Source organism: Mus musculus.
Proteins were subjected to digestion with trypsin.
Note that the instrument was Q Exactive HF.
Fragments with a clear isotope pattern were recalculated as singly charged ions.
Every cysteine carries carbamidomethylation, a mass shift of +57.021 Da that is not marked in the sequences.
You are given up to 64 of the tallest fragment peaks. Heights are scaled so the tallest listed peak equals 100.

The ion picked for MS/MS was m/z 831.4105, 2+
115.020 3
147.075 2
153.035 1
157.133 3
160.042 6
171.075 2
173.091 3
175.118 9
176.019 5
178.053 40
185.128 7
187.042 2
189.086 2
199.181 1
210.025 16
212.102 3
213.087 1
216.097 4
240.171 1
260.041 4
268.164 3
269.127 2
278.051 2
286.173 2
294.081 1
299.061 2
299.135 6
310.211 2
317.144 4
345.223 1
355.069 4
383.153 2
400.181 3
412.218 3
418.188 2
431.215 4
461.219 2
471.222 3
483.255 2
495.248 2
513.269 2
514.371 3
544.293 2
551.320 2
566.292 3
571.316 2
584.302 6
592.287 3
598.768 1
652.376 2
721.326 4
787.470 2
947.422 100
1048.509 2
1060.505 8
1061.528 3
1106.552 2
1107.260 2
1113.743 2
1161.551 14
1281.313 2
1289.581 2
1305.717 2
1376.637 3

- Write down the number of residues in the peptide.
  15 amino acid residues.

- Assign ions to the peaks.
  {"y1 +R": 175.118, "y3 +GI": 345.223, "y5 +CS": 592.287, "y6 +E": 721.326, "y8 +PE": 947.422, "y9 +I": 1060.505, "y10 +T": 1161.551, "y12 +SQ": 1376.637, "b2 +IA": 185.128, "b3 +T": 286.173, "b3-H2O": 268.164, "b5-H2O": 483.255, "b6-H2O": 584.302, "a2": 157.133, "internal-TS-H2O": 171.075, "internal-AT": 173.091, "internal-TS": 189.086, "internal-SQ": 216.097, "internal-TSQ-H2O": 299.135, "internal-TSQ": 317.144}

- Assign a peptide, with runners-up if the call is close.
  IATSQTIPEECSGIR (99%)

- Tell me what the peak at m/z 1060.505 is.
  m/z 1060.505 = y9; the last 9 residues (IPEECSGIR), charge 1+.

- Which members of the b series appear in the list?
  b2 and b3.

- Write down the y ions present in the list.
  y1, y3, y5, y6, y8, y9, y10 and y12.

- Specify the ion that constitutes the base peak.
  mz=947.422; ion=y8; description=the last 8 residues (PEECSGIR), charge 1+